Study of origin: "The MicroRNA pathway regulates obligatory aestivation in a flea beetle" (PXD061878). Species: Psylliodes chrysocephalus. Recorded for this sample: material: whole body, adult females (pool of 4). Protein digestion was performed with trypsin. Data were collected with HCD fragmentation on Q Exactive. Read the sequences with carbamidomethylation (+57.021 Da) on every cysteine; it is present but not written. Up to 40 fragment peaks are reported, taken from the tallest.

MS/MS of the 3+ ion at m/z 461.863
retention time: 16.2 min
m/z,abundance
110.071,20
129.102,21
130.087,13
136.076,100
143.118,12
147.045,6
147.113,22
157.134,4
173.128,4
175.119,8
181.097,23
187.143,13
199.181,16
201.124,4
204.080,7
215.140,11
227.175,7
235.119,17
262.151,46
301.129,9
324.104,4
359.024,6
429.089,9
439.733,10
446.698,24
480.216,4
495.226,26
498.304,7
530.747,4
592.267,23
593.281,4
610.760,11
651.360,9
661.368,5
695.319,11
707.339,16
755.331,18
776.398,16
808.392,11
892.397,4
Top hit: YCAPHYGGTDSR - high
Molecular formula: C58H82N18O20S | Explained intensity: 53% | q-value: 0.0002 | Protein match: VWFC domain-containing protein (PSYICH_LOCUS4087, A0A9P0G5D0) | Location: 195-206 | Organism: Psylliodes chrysocephalus | Precursor neutral mass: 1382.567 Da
Matched peaks:
immonium H 110.071
immonium Y 136.076
y1 175.119
int PH 235.119
y2 262.151
int HY 301.129
b2 324.104
y8(2+) 446.698
y9(2+) 495.226
y10(2+) 530.747
y6 592.267
y11(2+) 610.760
y7 755.331
y8 892.397